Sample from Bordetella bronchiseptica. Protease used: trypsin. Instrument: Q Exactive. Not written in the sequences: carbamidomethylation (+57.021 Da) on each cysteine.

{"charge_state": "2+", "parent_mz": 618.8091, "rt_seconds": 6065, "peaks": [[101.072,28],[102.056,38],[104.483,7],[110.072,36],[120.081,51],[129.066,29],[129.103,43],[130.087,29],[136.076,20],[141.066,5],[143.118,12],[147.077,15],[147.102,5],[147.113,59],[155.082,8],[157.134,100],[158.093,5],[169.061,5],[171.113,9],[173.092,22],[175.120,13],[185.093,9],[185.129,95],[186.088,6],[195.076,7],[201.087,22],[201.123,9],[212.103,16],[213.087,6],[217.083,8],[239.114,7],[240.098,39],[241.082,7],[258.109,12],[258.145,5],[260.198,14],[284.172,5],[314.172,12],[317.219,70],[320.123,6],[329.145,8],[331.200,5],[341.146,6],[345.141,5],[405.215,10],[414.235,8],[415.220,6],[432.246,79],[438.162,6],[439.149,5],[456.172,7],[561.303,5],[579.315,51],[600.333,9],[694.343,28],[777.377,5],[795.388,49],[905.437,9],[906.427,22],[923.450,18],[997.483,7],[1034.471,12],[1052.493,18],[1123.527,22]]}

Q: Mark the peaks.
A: 147.11: y1 +K, 260.20: y2 +I, 317.22: y3 +G, 432.25: y4 +N(deam), 579.32: y5 +F, 694.34: y6 +D, 795.39: y7 +T, 923.45: y8 +Q, 1052.49: y9 +E, 1123.53: y10 +A, 185.13: b2 +IA, 314.17: b3 +E, 129.10: y1-H2O, 130.09: y1-NH3, 414.24: y4-H2O, 415.22: y4-NH3, 777.38: y7-H2O, 905.44: y8-H2O, 906.43: y8-NH3, 157.13: a2, 143.12: int GI-CO, 171.11: int GI, 173.09: int AE-CO, 201.09: int AE, 217.08: int TD, 240.10: int EQ-H2O, 258.11: int EQ, 320.12: int FN(deam)G, 329.15: int AEQ, 345.14: int QTD, 101.07: Q immonium, 102.06: E immonium, 120.08: F immonium

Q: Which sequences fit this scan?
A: IAEQTDFN(deam)GIK
Certainty: almost certain

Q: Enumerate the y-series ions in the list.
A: y1, y2, y3, y4, y5, y6, y7, y8, y9 and y10.

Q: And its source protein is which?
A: Flagellin (flaA, Q06064), residues 126 to 136.

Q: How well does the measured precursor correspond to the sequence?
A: Calc. m/z 618.8090, error +0.2 ppm.